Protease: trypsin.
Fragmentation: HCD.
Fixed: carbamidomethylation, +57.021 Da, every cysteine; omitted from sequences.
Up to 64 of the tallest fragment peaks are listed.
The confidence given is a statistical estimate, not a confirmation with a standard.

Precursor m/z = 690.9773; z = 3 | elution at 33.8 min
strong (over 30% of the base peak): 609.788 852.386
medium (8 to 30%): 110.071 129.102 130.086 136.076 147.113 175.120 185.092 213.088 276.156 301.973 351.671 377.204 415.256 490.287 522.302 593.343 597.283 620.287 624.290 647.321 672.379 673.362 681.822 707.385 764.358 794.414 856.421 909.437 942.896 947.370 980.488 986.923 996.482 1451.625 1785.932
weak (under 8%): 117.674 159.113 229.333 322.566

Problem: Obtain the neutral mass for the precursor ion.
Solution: The neutral mass is 2069.910 Da, from (m/z − 1.00728) × 3.

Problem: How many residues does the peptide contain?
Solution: The peptide is 19 residues long.

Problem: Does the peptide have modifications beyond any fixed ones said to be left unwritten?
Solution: No modification to report.

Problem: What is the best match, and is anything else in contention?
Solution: DPNGVHPDDQSDSNASFLR (0.99)

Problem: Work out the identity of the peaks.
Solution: 110.071 immonium H, 175.120 y1, 185.092 a2, 213.088 b2, 522.302 y4, 593.343 y5, 620.287 b6, 707.385 y6, 794.414 y7, 909.437 y8, 947.370 b9, 996.482 y9, 1451.625 y13

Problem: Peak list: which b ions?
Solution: b2, b6 and b9.

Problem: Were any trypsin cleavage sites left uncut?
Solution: There are none.